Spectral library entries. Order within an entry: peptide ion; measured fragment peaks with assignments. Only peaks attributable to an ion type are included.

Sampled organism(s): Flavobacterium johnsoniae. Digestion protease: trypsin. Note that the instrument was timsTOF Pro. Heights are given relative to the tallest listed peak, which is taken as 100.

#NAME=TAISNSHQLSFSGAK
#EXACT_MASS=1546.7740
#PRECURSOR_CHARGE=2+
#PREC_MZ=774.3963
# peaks
275.171(3)[y3]  574.285(1)[b6]  596.310(5)[y6]  622.814(2)[y12-H2O²⁺]  631.812(2)[y12²⁺]
657.316(2)[b13-NH3²⁺]  679.339(2)[y13-H2O²⁺]  679.830(2)[y13-NH3²⁺]  709.391(4)[y7]  765.884(4)[precursor-NH3²⁺]
819.439(1)[y8-H2O]  837.437(1)[y8]  839.392(4)[b8]  974.513(4)[y9]  1039.530(3)[b10]
1043.523(2)[y10-H2O]  1061.529(1)[y10]  1262.626(2)[y12]  1547.783(100)[precursor]
Confidence in the match: firm

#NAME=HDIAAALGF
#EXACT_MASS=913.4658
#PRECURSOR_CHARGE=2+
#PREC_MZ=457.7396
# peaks
223.110(15)[y2]  336.192(19)[y3]  348.169(19)[b3-H2O]  366.189(13)[b8-H2O²⁺]  437.216(49)[b4]
508.254(100)[b5]  579.292(83)[b6]  692.369(10)[b7]  721.404(18)[a8]  749.405(19)[b8]
Confidence in the match: firm